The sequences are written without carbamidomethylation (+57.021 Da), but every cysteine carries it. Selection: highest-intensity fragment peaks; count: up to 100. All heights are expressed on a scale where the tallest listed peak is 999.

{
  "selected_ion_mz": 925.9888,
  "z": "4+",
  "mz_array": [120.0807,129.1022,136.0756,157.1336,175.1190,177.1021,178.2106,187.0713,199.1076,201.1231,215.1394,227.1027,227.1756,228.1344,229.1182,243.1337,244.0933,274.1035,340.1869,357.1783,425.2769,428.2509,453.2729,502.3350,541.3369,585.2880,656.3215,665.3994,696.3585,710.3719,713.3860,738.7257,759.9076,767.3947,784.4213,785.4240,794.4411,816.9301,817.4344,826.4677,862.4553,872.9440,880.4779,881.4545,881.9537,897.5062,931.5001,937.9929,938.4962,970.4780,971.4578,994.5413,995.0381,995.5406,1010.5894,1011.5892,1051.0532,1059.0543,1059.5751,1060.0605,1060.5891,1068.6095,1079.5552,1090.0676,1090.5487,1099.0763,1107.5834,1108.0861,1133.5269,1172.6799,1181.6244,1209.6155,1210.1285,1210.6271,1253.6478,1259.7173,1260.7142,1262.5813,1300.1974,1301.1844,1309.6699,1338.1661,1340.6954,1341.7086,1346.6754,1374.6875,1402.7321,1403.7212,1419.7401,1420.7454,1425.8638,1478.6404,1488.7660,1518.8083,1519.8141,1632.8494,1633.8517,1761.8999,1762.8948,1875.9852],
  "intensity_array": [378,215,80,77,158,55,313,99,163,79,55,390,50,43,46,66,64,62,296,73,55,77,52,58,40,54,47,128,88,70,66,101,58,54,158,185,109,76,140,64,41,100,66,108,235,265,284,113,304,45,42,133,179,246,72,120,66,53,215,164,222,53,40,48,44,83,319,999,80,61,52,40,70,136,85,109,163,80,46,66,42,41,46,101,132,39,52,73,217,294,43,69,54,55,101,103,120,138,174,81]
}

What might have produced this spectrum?
AIKDIENLIGESGFPELIENVCSLKHEYTLIR [99%]

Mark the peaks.
- 175.12: y1
- 502.34: y4
- 665.40: y5
- 794.44: y6
- 931.50: y7
- 1172.68: y9
- 1259.72: y10
- 1419.74: y11
- 710.37: y11 2+
- 1518.81: y12
- 759.91: y12 2+
- 1632.85: y13
- 816.93: y13 2+
- 1761.90: y14
- 881.45: y14 2+
- 937.99: y15 2+
- 994.54: y16 2+
- 1059.05: y17 2+
- 1107.58: y18 2+
- 738.73: y18 3+
- 1402.73: y24 2+
- 1210.63: y31 3+
- 428.25: b4
- 541.34: b5
- 784.42: b7
- 897.51: b8
- 1010.59: b9
- 1340.70: b13
- 872.94: y14-NH3 2+
- 1099.08: y18-NH3 2+
- 767.39: b7-NH3
- 880.48: b8-NH3
- 157.13: a2
- 274.10: GES internal
- 340.19: PEL internal
- 357.18: IEN internal
- 453.27: PELI internal
- 696.36: PELIEN internal
- 120.08: immonium F
- 136.08: immonium Y
- 817.43: y13 2+ isotope
- 995.04: y16 2+ isotope
- 995.54: y16 2+ 2nd isotope
- 1260.71: y10 isotope
- 1420.75: y11 isotope
- 1633.85: y13 isotope
- 1762.89: y14 isotope

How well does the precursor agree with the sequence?
Referenced to the computed m/z of 925.9868, the error is +2.1 ppm.